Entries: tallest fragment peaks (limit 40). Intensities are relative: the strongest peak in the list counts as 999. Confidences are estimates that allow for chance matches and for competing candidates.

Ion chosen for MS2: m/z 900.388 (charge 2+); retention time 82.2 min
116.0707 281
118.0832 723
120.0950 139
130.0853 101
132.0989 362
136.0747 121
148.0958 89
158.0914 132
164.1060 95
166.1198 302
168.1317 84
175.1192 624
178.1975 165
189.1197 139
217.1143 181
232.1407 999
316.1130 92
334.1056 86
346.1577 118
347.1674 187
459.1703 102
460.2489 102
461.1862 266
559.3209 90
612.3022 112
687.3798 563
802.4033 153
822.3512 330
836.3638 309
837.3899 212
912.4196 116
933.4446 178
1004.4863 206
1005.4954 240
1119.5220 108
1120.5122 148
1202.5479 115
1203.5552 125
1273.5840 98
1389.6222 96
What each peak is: 175.12 [y1 +R], 232.14 [y2 +G], 347.17 [y3 +D], 460.25 [y4 +L], 559.32 [y5 +V], 687.38 [y7 +GA], 802.40 [y8 +D], 933.44 [y9 +M], 1004.49 [y10 +A], 1119.52 [y11 +D], 158.09 [y1-NH3], 1202.55 [y12-CH4SO], 1273.58 [y13-CH4SO], 1389.62 [b14-CH4SO], 120.10 [a1], 316.11 [internal AED], 334.11 [internal DAM(+15.99)], 1005.50 [y10 isotope], 1203.56 [y12-CH4SO isotope]
Candidate: (+32.06)-DAEDAM(+15.99)DAMDGAVLDGR
Match confidence: 0.90
PTMs: a deuterated dimethyl label on the N-terminus and oxidation on M6 | Molecular formula: C70H110[2H]4N20O31S2 | Calculated mass: 1798.7651 Da | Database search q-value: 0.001 | Source protein: Serine/arginine-rich splicing factor 2 (Srsf2, Q62093) | Location: 67-83 | Organism: Mus musculus | Order taken from the database: D1-M6, G11-A12

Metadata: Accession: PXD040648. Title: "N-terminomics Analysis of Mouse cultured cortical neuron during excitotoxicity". Sampled organism(s): Mus musculus. Sample conditions: strain: C57BL/6; material: primary cortical neurons (embryonic, 7 days in vitro); medium: neurobasal medium with B27; extract: N-terminal peptide enrichment (TAILS); fraction: fraction 1. Enzymatic digestion was performed using trypsin. Acquired on LTQ Orbitrap with HCD.